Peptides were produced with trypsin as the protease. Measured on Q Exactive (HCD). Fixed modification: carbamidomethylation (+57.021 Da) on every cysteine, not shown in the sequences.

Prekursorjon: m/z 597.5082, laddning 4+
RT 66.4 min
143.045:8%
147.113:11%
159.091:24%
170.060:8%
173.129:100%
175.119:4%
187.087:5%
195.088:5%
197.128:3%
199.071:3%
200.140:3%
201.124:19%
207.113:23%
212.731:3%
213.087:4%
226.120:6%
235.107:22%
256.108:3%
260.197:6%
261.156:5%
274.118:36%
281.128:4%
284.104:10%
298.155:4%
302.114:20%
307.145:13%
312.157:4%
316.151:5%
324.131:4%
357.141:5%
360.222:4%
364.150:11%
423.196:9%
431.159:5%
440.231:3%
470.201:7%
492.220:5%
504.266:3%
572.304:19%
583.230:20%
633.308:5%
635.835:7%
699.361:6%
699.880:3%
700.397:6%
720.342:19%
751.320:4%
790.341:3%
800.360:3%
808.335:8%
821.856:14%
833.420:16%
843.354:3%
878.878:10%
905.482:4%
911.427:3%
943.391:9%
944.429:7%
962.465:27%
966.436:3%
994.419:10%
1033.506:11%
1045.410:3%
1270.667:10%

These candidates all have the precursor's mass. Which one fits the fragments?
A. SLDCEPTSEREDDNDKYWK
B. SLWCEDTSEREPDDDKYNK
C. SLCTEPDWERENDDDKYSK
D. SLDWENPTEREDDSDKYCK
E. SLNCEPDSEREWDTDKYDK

It is D, SLDWENPTEREDDSDKYCK. The number of matched b and y ions is 3 for A, 3 for B, 2 for C, 9 for D and 2 for E.

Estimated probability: 0.99
Explained peaks: y1 147.113, imm W 159.091, a2 173.129, b2 201.124, y2 307.145, b3 316.151, int. DWE 431.159, y3 470.201, y6 800.360, y13^2 821.856, y14^2 878.878, y15^2 943.391